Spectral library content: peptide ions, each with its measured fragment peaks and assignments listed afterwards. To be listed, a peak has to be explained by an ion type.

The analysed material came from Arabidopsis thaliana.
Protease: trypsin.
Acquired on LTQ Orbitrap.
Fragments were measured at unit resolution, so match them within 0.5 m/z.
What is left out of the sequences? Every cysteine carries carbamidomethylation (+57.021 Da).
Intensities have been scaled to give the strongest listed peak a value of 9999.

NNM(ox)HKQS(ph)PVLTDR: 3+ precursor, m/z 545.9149
175.2 Th / 209 y1; 350.9 Th / 965 y6++
391.3 Th / 352 y3; 419.8 Th / 1664 b7-H3PO4++
504.3 Th / 1067 y4; 505.1 Th / 357 y4 isotope
507.9 Th / 4362 y12+++; 513.5 Th / 9999 p-H3PO4+++
517.1 Th / 1949 b8++; 630.8 Th / 428 y10++
700.4 Th / 1506 y6; 701.5 Th / 586 y6 isotope
838.4 Th / 366 b7-H3PO4
Probability: 99%

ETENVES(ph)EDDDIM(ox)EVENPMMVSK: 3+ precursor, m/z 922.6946
655.9 Th / 1612 y11++; 692.4 Th / 1371 y6
806.4 Th / 1638 y7; 866.8 Th / 1083 b14++
869.3 Th / 1113 b7; 889.9 Th / 4235 p-H3PO4+++
900.4 Th / 1250 b8-H3PO4; 935.3 Th / 1344 y8
972.1 Th / 639 b16-H2O++; 980.9 Th / 3425 b16++
1032.9 Th / 873 y17++; 1034.3 Th / 767 y9
1038.3 Th / 891 b17++; 1103.3 Th / 1189 b19-H3PO4++
1203.8 Th / 839 y20++; 1217.3 Th / 1147 b20++
1218.3 Th / 2101 b21-H3PO4++; 1266.7 Th / 9999 b21++
1603.5 Th / 1555 b13; 1732.6 Th / 1322 b14
Probability: 85%
Close rivals: ET(ph)ENVESEDDDIM(ox)EVENPMMVSK, 10%

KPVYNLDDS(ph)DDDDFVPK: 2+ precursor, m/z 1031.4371
490.3 Th / 280 y4; 605.3 Th / 318 y5
715.4 Th / 230 b6; 720.5 Th / 318 y6
830.5 Th / 598 b7; 835.4 Th / 292 y7
927.4 Th / 271 b8-H2O; 945.5 Th / 523 b8
946.5 Th / 195 b8 isotope; 982.4 Th / 9999 p-H3PO4++
1117.4 Th / 547 y9; 1118.4 Th / 268 y9 isotope
1129.5 Th / 344 b10-H3PO4; 1227.5 Th / 252 b10
1232.3 Th / 396 y10; 1244.5 Th / 158 b11-H3PO4
1342.5 Th / 201 b11; 1347.3 Th / 247 y11
1457.5 Th / 167 b12; 1474.5 Th / 158 b13-H3PO4
1572.6 Th / 205 b13; 1639.6 Th / 316 y14-H3PO4
1720.5 Th / 904 b15-H3PO4 or y14-NH3; 1737.5 Th / 924 y14
1800.5 Th / 475 b15-H2O; 1818.6 Th / 1211 b15
1819.6 Th / 1020 b15 isotope; 1836.6 Th / 647 y15
1837.6 Th / 749 y15 isotope
Probability: 99%